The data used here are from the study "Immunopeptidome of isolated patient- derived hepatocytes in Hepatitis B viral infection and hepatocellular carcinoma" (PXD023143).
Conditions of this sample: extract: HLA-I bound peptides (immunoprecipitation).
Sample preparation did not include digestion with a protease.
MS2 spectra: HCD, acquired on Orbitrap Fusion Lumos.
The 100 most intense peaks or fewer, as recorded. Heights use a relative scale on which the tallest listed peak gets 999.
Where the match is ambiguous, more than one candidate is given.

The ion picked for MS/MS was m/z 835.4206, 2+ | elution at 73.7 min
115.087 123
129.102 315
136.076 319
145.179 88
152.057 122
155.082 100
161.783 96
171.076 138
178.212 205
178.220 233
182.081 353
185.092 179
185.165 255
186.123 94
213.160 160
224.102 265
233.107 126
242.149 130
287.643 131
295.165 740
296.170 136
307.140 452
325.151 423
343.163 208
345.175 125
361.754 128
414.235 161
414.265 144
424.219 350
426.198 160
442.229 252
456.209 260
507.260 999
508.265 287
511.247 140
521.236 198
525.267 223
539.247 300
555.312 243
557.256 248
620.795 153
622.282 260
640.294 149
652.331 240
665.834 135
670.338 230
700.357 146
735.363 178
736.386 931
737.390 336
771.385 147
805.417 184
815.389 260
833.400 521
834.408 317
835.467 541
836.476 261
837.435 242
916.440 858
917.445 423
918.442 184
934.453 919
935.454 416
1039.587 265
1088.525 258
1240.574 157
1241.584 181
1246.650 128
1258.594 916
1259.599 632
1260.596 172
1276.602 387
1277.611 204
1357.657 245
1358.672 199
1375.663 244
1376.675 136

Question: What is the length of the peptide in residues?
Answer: A total of 15 residues.

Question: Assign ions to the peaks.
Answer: y1 = 182.081 | y2 = 295.165 | y7 = 736.386 | y8 = 837.435 | b4 = 456.209 | b5 = 557.256 | b6 = 670.338 | b7 = 833.400 | b8 = 934.453 | b10 = 1088.525 | b12 = 1276.602 | b13 = 1375.663 | y14-NH3^2+ = 771.385 | b5-H2O = 539.247 | b6-H2O = 652.331 | b7-H2O = 815.389 | b8-H2O = 916.440 | b12-H2O = 1258.594 | b13-H2O = 1357.657 | a2 = 185.092 | PG internal = 155.082 | VL-CO internal = 185.165 | VL internal = 213.160 | TPGS internal = 343.163 | TDK internal = 345.175 | PGSTV internal = 442.229 | PGSTVL internal = 555.312 | immonium Y = 136.076 | y2 isotope = 296.170 | y7 isotope = 737.390 | b7 isotope = 834.408 | b8-H2O isotope = 917.445 | b8-H2O 2nd isotope = 918.442 | b8 isotope = 935.454 | b12-H2O isotope = 1259.599 | b12-H2O 2nd isotope = 1260.596 | b12 isotope = 1277.611 | b13-H2O isotope = 1358.672 | b13 isotope = 1376.675

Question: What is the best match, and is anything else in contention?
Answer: (-17.03)-QTDKTIYTPGSTVLY (almost certain)